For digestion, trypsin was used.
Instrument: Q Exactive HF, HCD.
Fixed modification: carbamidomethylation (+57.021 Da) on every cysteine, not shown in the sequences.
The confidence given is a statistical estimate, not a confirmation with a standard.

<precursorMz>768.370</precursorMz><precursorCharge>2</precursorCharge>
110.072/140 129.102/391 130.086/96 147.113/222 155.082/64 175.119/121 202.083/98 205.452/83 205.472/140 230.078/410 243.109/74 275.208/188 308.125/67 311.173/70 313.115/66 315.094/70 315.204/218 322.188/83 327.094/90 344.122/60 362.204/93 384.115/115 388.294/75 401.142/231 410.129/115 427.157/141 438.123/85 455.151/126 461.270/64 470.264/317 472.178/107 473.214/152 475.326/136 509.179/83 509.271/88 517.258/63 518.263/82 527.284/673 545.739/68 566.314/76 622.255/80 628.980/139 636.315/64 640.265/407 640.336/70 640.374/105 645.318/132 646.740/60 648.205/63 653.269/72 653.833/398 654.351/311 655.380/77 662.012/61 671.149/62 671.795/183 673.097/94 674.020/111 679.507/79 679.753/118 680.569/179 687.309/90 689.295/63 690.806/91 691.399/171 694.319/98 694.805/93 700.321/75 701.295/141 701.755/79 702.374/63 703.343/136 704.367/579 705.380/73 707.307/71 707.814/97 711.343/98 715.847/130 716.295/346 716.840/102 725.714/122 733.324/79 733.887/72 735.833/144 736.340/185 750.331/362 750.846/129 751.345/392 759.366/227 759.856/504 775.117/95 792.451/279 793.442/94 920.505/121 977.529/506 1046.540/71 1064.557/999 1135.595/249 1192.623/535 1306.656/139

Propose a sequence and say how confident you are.
1. NDNGASGQTSESIKK (near certain, 99%)

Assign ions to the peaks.
1064.557: y10; 1192.623: y12; 977.529: y9; 759.856: precursor-NH3++; 230.078: b2; 653.833: y13++; 129.102: y1-H2O; 792.451: y7; 1135.595: y11; 401.142: b4; 759.366: precursor-H2O++; 147.113: y1; 275.208: y2; 691.399: y6; 1306.656: y13; 475.326: y4; 645.318: y13-NH3++; 455.151: b5-NH3; 920.505: y8; 384.115: b4-NH3; 472.178: b5; 202.083: a2; 711.343: y14++; 130.086: y1-NH3; 327.094: b3-NH3; 388.294: y3; 243.109: int NGA; 1046.540: y10-H2O; 344.122: b3

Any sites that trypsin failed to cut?
1 in total, after K14.

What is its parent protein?
SAFB-like transcription modulator (SLTM, Q9NWH9), residues 528 to 542.

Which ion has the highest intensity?
The ion at m/z 1064.557 is y10, corresponding to the last 10 residues (SGQTSESIKK), charge 1+.

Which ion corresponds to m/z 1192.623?
Peak at m/z 1192.623, assigned y12: the last 12 residues (GASGQTSESIKK), charge 1+.